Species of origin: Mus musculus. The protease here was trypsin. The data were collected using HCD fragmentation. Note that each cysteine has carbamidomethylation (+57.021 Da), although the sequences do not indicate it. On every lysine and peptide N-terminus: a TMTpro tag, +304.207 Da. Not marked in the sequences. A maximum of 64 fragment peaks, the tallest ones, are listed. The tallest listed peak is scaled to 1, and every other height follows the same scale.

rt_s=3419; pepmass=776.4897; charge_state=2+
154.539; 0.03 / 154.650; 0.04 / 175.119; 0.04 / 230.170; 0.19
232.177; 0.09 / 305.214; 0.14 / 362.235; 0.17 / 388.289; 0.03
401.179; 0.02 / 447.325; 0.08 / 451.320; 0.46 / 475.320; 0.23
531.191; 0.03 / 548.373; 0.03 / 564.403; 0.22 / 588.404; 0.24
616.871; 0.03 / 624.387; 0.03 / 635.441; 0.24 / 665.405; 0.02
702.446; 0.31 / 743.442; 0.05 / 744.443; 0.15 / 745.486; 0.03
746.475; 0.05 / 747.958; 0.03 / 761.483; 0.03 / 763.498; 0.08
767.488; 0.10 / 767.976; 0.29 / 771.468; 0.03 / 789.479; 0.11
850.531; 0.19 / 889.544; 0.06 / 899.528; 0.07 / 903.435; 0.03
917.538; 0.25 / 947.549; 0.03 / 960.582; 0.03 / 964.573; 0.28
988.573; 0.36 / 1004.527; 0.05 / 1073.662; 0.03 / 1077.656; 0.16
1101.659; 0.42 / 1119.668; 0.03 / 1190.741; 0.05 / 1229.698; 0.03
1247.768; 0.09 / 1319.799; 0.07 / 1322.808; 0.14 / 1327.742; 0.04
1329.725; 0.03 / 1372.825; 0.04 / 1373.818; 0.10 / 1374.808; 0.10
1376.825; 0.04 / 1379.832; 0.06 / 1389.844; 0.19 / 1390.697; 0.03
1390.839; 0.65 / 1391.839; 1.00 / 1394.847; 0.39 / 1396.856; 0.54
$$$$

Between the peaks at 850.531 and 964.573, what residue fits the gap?
A difference of 114.042 is observed; it matches asparagine (N), residue mass 114.043.

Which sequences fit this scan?
1. GLLNSQALK [99%]

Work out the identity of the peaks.
451.32 [y1], 1101.66 [b8], 988.57 [b7], 702.45 [b4], 767.98 [precursor-NH3++], 964.57 [y6], 917.54 [b6], 635.44 [y3], 588.40 [b3], 475.32 [b2], 564.40 [y2], 850.53 [y5], 362.24 [b1], 1077.66 [y7], 305.21 [cleaved tag], 789.48 [b5], 767.49 [precursor-H2O++], 447.33 [a2], 763.50 [y4], 899.53 [b6-H2O], 889.54 [a6], 1190.74 [y8], 746.48 [y4-NH3], 1073.66 [a8], 761.48 [a5], 771.47 [b5-H2O], 947.55 [y6-NH3], 960.58 [a7], 745.49 [y4-H2O], 401.18 [internal NSQA]